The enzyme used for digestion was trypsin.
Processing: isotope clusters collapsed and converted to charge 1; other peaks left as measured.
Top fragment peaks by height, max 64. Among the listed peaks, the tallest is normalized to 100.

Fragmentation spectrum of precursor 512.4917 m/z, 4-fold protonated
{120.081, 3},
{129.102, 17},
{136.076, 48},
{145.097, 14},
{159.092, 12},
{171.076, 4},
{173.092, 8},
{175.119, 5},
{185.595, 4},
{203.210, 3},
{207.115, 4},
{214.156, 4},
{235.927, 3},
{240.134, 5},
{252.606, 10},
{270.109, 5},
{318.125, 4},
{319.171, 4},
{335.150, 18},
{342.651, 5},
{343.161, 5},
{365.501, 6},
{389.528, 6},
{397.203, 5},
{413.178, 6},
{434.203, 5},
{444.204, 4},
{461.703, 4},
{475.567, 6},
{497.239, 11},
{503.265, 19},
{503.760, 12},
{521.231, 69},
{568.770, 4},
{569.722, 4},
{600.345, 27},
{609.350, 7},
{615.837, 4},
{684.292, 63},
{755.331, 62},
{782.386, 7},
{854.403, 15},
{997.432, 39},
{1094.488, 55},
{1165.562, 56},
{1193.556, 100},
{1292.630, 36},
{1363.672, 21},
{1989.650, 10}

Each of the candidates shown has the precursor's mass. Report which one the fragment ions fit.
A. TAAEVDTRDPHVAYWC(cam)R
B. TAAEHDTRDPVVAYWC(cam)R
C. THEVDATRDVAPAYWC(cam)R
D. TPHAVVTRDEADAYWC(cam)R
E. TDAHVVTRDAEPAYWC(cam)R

Answer: B
Totals of matched b and y ions: 11 for A, 15 for B, 8 for C, 8 for D and 8 for E.

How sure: firm
Peak annotations: 1193.556 is b11 | 521.231 is y3 | 684.292 is y4 | 755.331 is y5 | 1165.562 is y9 | 1094.488 is b10 | 136.076 is imm. Y | 997.432 is b9 | 1292.630 is b12 | 1363.672 is b13 | 335.150 is y2 | 854.403 is y6 | 145.097 is a2 | 159.092 is imm. W | 252.606 is y3-NH3++ | 173.092 is b2 | 365.501 is b10+++ | 342.651 is y4++ | 175.119 is y1 | 318.125 is y2-NH3